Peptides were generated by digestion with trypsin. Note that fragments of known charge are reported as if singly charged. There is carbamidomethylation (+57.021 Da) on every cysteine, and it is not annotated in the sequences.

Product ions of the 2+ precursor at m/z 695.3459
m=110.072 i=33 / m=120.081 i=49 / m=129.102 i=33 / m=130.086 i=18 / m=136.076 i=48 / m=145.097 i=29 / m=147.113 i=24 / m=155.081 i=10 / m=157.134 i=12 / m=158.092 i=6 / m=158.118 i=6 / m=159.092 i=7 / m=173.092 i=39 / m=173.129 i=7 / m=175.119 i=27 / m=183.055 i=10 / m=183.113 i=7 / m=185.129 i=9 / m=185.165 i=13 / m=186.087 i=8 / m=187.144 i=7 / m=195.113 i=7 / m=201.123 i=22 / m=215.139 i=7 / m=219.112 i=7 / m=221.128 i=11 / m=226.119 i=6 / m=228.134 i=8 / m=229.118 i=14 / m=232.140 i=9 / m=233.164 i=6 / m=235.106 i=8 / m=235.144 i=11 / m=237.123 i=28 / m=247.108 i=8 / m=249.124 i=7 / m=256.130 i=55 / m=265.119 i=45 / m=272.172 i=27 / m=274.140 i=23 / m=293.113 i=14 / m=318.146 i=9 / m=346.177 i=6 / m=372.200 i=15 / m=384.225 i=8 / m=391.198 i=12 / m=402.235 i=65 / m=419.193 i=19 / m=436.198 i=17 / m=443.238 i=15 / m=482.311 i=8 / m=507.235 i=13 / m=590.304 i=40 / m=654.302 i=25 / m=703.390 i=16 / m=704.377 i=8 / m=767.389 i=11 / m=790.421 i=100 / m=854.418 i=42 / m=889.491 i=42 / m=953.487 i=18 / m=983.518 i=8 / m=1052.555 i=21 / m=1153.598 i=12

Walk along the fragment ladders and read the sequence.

The precursor at m/z 695.3459, charge 2+, has a neutral mass of 1388.677 Da.

Beginning at water plus a proton (19.018), read the y ions from the C-terminus:
y1 175.119: +156.101 = R
y2 232.140: +57.021 = G
y4 436.198: +204.058 = a gap that may be G + M(+15.99) (this step gives no order)
y5 507.235: +71.037 = A
y6 654.302: +147.067 = F
y7 767.389: +113.087 = L/I
y8 854.418: +87.029 = S
y9 953.487: +99.069 = V
Interval from the last y ion to the full peptide (MH+): 436.20 = a stretch that the mass alone does not identify

Here is the b series, read from the N-terminus and starting from a proton (1.007):
b2 173.092: +172.085 = a gap that may be A + T (this step gives no order)
b3 274.140: +101.048 = T

Given the precursor mass, the b ion at 274.140 and the y ion at 953.487 break bonds that are 163.06 apart: Y

These steps get as far as [gap 172.085]TYVSLFA[gap 204.058]GR, leaving the gaps open. L = Leu or Ile.

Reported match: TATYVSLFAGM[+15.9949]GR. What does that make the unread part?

Gap 172.085 -> TA (172.085)
Gap 204.058 -> GM[+15.9949] (204.057)
Its calculated mass is 1388.676 Da, and the precursor gives 1388.677.

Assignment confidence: confident
Fragment annotation:
175.119 → y1
232.140 → y2
436.198 → y4
507.235 → y5
654.302 → y6
767.389 → y7
854.418 → y8
953.487 → y9
173.092 → b2
274.140 → b3
158.092 → y1-NH3
372.200 → y4-CH4SO
443.238 → y5-CH4SO
590.304 → y6-CH4SO
703.390 → y7-CH4SO
790.421 → y8-CH4SO
889.491 → y9-CH4SO
1052.555 → y10-CH4SO
1153.598 → y11-CH4SO
155.081 → b2-H2O
256.130 → b3-H2O
419.193 → b4-H2O
145.097 → a2
120.081 → F immonium
136.076 → Y immonium